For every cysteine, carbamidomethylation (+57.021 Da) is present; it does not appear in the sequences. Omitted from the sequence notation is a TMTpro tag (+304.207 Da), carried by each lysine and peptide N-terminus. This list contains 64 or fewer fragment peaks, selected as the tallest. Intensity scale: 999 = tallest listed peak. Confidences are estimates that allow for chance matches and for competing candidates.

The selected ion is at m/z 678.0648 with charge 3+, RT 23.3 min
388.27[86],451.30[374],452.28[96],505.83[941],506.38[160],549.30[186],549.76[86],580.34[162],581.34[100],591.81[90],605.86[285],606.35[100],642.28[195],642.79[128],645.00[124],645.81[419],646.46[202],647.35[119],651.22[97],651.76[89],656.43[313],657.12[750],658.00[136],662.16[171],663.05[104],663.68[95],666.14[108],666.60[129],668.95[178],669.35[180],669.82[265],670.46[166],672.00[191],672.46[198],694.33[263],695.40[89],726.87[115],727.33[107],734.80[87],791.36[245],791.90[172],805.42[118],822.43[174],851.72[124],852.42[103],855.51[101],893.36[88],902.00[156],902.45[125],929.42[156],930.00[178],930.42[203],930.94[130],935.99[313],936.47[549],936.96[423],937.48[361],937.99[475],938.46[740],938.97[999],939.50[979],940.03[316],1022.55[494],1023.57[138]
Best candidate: TKGDSIQNEK (secure)
Elemental formula: C69[13C]21H153N17[15N]6O28 | Calculated mass: 2031.1782 Da | Organism: Homo sapiens | Precursor neutral mass: 2031.173 Da
Explained peaks: y1+ at 451.30, y1+ 13C at 452.28, b4++ at 505.83, b5++ at 549.30, y2+ at 580.34, b6++ at 605.86, b7++ at 669.82, y3+ at 694.33, y3+ 13C at 695.40, b8++ at 726.87, b9++ at 791.36, y4+ at 822.43, y6+ at 1022.55, y6+ 13C at 1023.57

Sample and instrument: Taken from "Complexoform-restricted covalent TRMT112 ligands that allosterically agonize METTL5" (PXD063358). organism=Homo sapiens. Conditions of this sample: strain: Ramos; material: cells; extract: streptavidin enrichment of probe-labelled proteins (protein-directed ABPP); method: TMT multiplex, MS3, Orbitrap; multiplexed conditions: DMSO or competitors FWG-1A, FWG-1B, FWG-2A, FWG-2B (50 µM, 3 h) followed by alkyne probes FWG-3A, FWG-3B, FWG-4A, FWG-4B (10 µM, 1 h); fraction: 07. Digestion of the proteins employed trypsin. Spectra were acquired by CID fragmentation. Expect fragment mass errors of up to 0.5 m/z.